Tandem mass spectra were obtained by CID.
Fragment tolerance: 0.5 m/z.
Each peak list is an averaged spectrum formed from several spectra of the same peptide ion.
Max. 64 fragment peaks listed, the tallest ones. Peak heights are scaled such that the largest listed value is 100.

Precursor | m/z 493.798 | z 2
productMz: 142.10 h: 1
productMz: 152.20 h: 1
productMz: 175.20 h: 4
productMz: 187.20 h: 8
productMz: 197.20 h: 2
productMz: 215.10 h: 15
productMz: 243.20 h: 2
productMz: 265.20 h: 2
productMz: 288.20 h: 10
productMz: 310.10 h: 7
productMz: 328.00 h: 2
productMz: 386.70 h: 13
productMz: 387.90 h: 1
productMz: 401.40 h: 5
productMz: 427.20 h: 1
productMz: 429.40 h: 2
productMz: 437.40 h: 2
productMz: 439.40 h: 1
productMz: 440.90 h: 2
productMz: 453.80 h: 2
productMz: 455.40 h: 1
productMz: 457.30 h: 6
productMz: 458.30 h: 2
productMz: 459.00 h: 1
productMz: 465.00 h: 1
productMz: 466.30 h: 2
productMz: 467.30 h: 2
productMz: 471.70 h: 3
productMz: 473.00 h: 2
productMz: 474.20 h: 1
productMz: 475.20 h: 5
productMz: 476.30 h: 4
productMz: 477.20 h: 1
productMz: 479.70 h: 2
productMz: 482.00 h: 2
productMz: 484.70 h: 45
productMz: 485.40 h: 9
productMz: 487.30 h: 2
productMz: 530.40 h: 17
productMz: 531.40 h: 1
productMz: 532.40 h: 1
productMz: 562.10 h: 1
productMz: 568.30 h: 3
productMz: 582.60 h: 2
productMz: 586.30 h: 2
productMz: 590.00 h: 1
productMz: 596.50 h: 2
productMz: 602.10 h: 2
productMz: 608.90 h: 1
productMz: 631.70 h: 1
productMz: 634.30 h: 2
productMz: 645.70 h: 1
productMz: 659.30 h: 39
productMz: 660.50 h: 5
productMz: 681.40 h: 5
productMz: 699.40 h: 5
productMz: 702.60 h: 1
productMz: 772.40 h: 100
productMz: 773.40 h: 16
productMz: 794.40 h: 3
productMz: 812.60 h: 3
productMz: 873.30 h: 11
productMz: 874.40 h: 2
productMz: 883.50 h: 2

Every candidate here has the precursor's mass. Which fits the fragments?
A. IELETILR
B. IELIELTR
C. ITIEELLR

Option C, ITIEELLR. Totals of matched b and y ions: 11 for A, 6 for B and 16 for C.

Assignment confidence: near certain, 99%
Explained peaks: 175.20 y1 +R; 288.20 y2 +L; 401.40 y3 +L; 530.40 y4 +E; 659.30 y5 +E; 772.40 y6 +I; 386.70 y6^2; 873.30 y7 +T; 437.40 y7^2; 215.10 b2 +IT; 457.30 b4 +IE; 699.40 b6 +EL; 812.60 b7 +L; 197.20 b2-18; 310.10 b3-18; 568.30 b5-18; 681.40 b6-18; 794.40 b7-18; 187.20 a2; 484.70 precursor-18^2; 458.30 b4 isotope; 531.40 y4 isotope; 773.40 y6 isotope; 874.40 y7 isotope